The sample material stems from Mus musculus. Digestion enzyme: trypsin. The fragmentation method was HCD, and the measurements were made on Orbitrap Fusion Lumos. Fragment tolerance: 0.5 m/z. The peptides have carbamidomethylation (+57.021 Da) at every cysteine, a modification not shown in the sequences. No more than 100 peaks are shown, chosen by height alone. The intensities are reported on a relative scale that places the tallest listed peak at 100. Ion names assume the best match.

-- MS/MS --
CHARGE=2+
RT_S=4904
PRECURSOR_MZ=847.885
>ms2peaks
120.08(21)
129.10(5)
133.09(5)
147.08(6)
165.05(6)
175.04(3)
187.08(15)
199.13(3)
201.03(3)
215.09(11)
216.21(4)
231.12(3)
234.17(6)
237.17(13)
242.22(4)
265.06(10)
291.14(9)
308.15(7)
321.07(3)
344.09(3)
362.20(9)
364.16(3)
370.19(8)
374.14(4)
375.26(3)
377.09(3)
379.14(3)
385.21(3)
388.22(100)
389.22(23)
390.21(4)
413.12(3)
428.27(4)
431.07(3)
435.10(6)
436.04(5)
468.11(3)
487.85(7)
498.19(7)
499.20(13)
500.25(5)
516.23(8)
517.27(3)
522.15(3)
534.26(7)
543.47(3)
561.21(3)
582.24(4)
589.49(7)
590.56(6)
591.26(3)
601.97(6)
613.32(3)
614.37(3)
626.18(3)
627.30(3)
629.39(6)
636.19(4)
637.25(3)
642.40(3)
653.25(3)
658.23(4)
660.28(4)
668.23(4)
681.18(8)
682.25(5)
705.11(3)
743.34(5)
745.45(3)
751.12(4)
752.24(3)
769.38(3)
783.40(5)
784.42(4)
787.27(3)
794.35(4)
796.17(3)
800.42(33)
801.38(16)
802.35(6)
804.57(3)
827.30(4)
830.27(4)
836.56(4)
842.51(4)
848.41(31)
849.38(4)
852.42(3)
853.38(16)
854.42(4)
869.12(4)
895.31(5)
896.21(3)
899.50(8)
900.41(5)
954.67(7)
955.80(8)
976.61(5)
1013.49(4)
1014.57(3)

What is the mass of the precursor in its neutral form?
1693.755 Da, obtained as 2 × (m/z − 1.00728).

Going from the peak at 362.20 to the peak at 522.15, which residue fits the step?
The distance between the peaks is 159.95, which fits the residue mass of cysteine (C) with carbamidomethylation, 160.03.

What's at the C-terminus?
Lysine (K)

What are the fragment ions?
mz,ion
120.08,F immonium
129.10,y1-H2O
147.08,y1
187.08,a2
215.09,b2
234.17,y2
291.14,y3
344.09,b3-H2O
362.20,b3
370.19,y4-H2O
388.22,y4
389.22,y4 13C
499.20,y5-NH3
500.25,y5-NH3 13C
516.23,y5
517.27,y5 13C
522.15,b4
629.39,y6
743.34,y7
783.40,y8-NH3
800.42,y8
801.38,y8 13C
895.31,b7
896.21,b7 13C
899.50,y9
900.41,y9 13C
1013.49,y10

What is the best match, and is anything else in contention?
  DVFCCNVGNLQPGSK, 0.99

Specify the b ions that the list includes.
b2, b3, b4 and b7.

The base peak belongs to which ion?
The peak at m/z 388.22 is assigned to y4, which represents the last 4 residues (PGSK), charge 1+.

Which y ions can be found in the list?
y1, y2, y3, y4, y5, y6, y7, y8, y9 and y10.